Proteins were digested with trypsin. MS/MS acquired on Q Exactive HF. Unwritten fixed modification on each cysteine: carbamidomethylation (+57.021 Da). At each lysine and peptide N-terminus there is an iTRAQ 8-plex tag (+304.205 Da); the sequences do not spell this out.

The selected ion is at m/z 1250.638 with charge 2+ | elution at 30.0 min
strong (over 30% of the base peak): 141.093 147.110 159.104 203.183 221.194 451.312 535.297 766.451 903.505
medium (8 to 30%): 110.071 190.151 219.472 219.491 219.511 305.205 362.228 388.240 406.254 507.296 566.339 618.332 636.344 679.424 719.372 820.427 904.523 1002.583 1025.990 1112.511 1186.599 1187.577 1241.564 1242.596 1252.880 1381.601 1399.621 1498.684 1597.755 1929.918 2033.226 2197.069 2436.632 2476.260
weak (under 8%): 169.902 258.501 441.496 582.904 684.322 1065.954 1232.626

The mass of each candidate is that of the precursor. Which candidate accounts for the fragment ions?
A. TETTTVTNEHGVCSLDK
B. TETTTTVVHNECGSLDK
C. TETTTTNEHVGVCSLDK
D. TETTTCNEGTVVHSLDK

Which one? D, TETTTCNEGTVVHSLDK. Compare the matched b and y ions: 7 for A, 7 for B, 7 for C and 14 for D.

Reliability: 99%
Identified fragments:
451.312: y1
566.339: y2
679.424: y3
766.451: y4
903.505: y5
1002.583: y6
406.254: b1
535.297: b2
636.344: b3
1112.511: b7
1241.564: b8
1399.621: b10
1498.684: b11
1597.755: b12
618.332: b3-H2O
719.372: b4-H2O
820.427: b5-H2O
1381.601: b10-H2O
507.296: a2
110.071: immonium H